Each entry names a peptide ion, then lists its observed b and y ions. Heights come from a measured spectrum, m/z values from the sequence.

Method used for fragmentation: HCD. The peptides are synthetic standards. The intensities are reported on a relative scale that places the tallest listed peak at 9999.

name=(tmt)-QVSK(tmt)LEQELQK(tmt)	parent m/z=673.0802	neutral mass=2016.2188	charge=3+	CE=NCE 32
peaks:
358.23; 5000 (b1) / 376.28; 5000 (y1) /
451.30; 2856 (b4²⁺) / 457.30; 2142 (b2) /
504.33; 4284 (y2) / 507.84; 2856 (b5²⁺) /
544.33; 714 (b3) / 572.36; 9999 (b6²⁺) /
617.42; 4284 (y3) / 636.39; 4284 (b7²⁺) /
700.91; 9286 (b8²⁺) / 737.46; 714 (y8²⁺) /
746.46; 2856 (y4) / 757.45; 4284 (b9²⁺) /
780.97; 5000 (y9²⁺) / 821.48; 4284 (b10²⁺) /
830.51; 9286 (y10²⁺) / 874.52; 4284 (y5) /
1003.56; 2142 (y6) / 1116.65; 1428 (y7)

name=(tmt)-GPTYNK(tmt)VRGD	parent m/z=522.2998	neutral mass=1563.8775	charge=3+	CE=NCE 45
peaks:
134.04; 1300 (y1) / 191.07; 900 (y2) /
287.19; 9398 (b1) / 347.17; 1999 (y3) /
402.25; 1999 (y5²⁺) / 446.24; 1999 (y4) /
459.27; 1100 (y6²⁺) / 485.29; 9999 (b3) /
540.80; 800 (y7²⁺) / 560.33; 6498 (b6²⁺) /
591.33; 700 (y8²⁺) / 609.87; 1800 (b7²⁺) /
639.85; 2600 (y9²⁺) / 648.36; 4799 (b4) /
762.40; 1999 (b5) / 803.49; 500 (y5) /
917.54; 800 (y6) / 1080.60; 600 (y7) /
1181.65; 1000 (y8)

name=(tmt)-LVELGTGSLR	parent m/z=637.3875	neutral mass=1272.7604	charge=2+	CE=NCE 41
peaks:
175.12; 9999 (y1) / 288.20; 1300 (y2) /
343.25; 8700 (b1) / 375.24; 500 (y3) /
432.26; 1100 (y4) / 442.32; 4299 (b2) /
533.30; 600 (y5) / 571.37; 9198 (b3) /
590.33; 2099 (y6) / 684.45; 3000 (b4) /
703.41; 5097 (y7) / 741.47; 3401 (b5) /
832.45; 2900 (y8) / 842.52; 1200 (b6) /
899.54; 1700 (b7) / 931.52; 4399 (y9) /
986.57; 1600 (b8)

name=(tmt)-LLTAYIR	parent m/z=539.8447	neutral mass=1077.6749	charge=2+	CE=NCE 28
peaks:
175.12; 9999 (y1) / 288.20; 400 (y2) /
343.25; 4399 (b1) / 456.34; 2199 (b2) /
522.30; 600 (y4) / 557.39; 1400 (b3) /
623.35; 2199 (y5) / 628.42; 4899 (b4) /
736.44; 4299 (y6) / 791.49; 8300 (b5) /
904.57; 4799 (b6)

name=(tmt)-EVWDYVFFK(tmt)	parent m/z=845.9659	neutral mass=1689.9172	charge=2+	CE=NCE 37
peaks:
359.21; 8315 (b1) / 376.28; 3977 (y1) /
458.28; 5058 (b2) / 523.34; 4338 (y2) /
644.36; 1566 (b3) / 670.41; 6025 (y3) /
759.39; 9999 (b4) / 769.48; 2169 (y4) /
922.45; 4938 (b5) / 932.54; 4096 (y5) /
1021.52; 3977 (b6) / 1047.57; 2048 (y6) /
1168.59; 1927 (b7) / 1233.65; 2169 (y7) /
1315.66; 723 (b8) / 1332.72; 1084 (y8)

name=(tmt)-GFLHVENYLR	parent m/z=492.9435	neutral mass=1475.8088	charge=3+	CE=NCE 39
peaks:
175.12; 2900 (y1) / 287.19; 1300 (b1) /
288.20; 500 (y2) / 342.71; 3701 (b4²⁺) /
392.24; 400 (b5²⁺) / 434.26; 7597 (b2) /
451.27; 600 (y3) / 456.76; 600 (b6²⁺) /
465.74; 500 (y7²⁺) / 513.78; 700 (b7²⁺) /
547.34; 9999 (b3) / 565.31; 1899 (y4) /
684.40; 800 (b4) / 694.35; 3200 (y5) /
793.42; 2400 (y6) / 930.48; 300 (y7)

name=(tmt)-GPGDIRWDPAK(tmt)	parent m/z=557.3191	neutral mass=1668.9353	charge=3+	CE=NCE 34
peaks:
272.69; 200 (y3²⁺) / 287.19; 200 (b1) /
376.28; 600 (y1) / 413.24; 500 (b6²⁺) /
447.31; 200 (y2) / 544.37; 5497 (y3) /
556.29; 6401 (b4) / 557.83; 9999 (y7²⁺) /
563.80; 7299 (b8²⁺) / 659.39; 200 (y4) /
669.38; 100 (b5) / 692.38; 100 (y10²⁺) /
845.47; 200 (y5)

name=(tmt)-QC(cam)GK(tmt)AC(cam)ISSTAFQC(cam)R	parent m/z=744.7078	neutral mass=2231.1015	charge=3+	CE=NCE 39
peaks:
120.08; 2800 (imm(F)) / 175.12; 9999 (y1) /
335.15; 1600 (y2) / 358.23; 4399 (b1) /
463.21; 1200 (y3) / 466.77; 2400 (b4²⁺) /
502.29; 2400 (b5²⁺) / 518.26; 800 (b2) /
582.31; 6401 (b6²⁺) / 610.28; 1600 (y4) /
638.85; 2400 (b7²⁺) / 681.31; 1200 (y5) /
682.36; 1999 (b8²⁺) / 725.88; 2800 (b9²⁺) /
776.40; 5600 (b10²⁺) / 811.92; 5600 (b11²⁺) /
857.93; 1600 (y13²⁺) / 869.39; 2400 (y7) /
885.46; 1600 (b12²⁺) / 937.95; 2400 (y14²⁺) /
956.43; 5200 (y8) / 1029.50; 3200 (b14²⁺) /
1069.51; 1600 (y9) / 1229.54; 1999 (y10) /
1300.58; 1600 (y11)

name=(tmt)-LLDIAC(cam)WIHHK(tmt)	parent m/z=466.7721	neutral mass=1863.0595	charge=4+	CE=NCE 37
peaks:
257.17; 1200 (y2²⁺) / 325.70; 2600 (y3²⁺) /
343.25; 1800 (b1) / 370.53; 100 (y6³⁺) /
376.28; 2700 (y1) / 382.24; 500 (y4²⁺) /
456.34; 1500 (b2) / 475.28; 900 (y5²⁺) /
513.33; 4399 (y2) / 555.30; 1899 (y6²⁺) /
571.37; 9999 (b3) / 590.82; 1600 (y7²⁺) /
647.36; 100 (y8²⁺) / 650.39; 1999 (y3) /
684.45; 1600 (b4) / 755.49; 400 (b5) /
763.48; 400 (y4) / 949.56; 100 (y5)

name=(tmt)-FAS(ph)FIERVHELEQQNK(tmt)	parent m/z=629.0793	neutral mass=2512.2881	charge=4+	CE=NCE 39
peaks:
245.66; 200 (y2²⁺) / 309.69; 200 (y3²⁺) /
373.72; 100 (y4²⁺) / 376.28; 6498 (y1) /
377.24; 600 (b1) / 448.28; 500 (b2) /
466.24; 200 (b9³⁺) / 490.32; 9999 (y2) /
509.25; 600 (b10³⁺) / 546.95; 100 (b11³⁺) /
580.79; 100 (b7²⁺) / 584.66; 200 (y12³⁺) /
589.96; 200 (b12³⁺) / 618.38; 4799 (y3) /
630.32; 400 (b8²⁺) / 698.85; 700 (b9²⁺) /
746.44; 1300 (y4) / 763.37; 1200 (b10²⁺) /
819.92; 400 (b11²⁺) / 875.48; 500 (y5) /
876.48; 300 (y12²⁺) / 884.44; 400 (b12²⁺)

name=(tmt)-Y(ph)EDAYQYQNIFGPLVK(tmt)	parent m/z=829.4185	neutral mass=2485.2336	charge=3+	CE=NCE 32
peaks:
343.24; 3300 (y4²⁺) / 371.75; 300 (y5²⁺) /
376.28; 8197 (y1) / 445.29; 500 (y6²⁺) /
473.20; 400 (b1) / 475.34; 4399 (y2) /
588.43; 1200 (y3) / 685.48; 7099 (y4) /
717.27; 1999 (b3) / 742.50; 8798 (y5) /
788.31; 5297 (b4) / 889.57; 9999 (y6) /
951.37; 5000 (b5) / 1002.65; 1000 (y7) /
1079.43; 7499 (b6) / 1116.70; 800 (y8) /
1242.49; 2400 (b7) / 1370.55; 900 (b8) /
1484.59; 600 (b9) / 1597.68; 300 (b10)

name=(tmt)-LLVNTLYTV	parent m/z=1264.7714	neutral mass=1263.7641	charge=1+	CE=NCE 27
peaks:
343.25; 1600 (b1) / 456.34; 3100 (b2) /
555.41; 5297 (b3) / 669.45; 3200 (b4) /
770.50; 5600 (b5) / 883.58; 9999 (b6) /
922.52; 200 (y8) / 1046.64; 8998 (b7) /
1147.69; 4699 (b8)

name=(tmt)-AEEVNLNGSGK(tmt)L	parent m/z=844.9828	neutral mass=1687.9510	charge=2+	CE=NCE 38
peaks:
301.21; 3899 (b1) / 430.25; 5400 (b2) /
489.36; 1500 (y2) / 546.38; 2400 (y3) /
559.29; 9999 (b3) / 630.36; 1700 (y10²⁺) /
633.41; 1600 (y4) / 658.36; 4799 (b4) /
690.43; 3798 (y5) / 772.40; 5600 (b5) /
779.44; 2600 (b11²⁺) / 804.48; 4599 (y6) /
885.49; 3100 (b6) / 917.56; 1700 (y7) /
999.53; 2099 (b7) / 1031.60; 3300 (y8) /
1056.55; 900 (b8) / 1130.67; 1200 (y9) /
1143.58; 400 (b9) / 1200.61; 500 (b10) /
1259.72; 1000 (y10) / 1388.76; 800 (y11)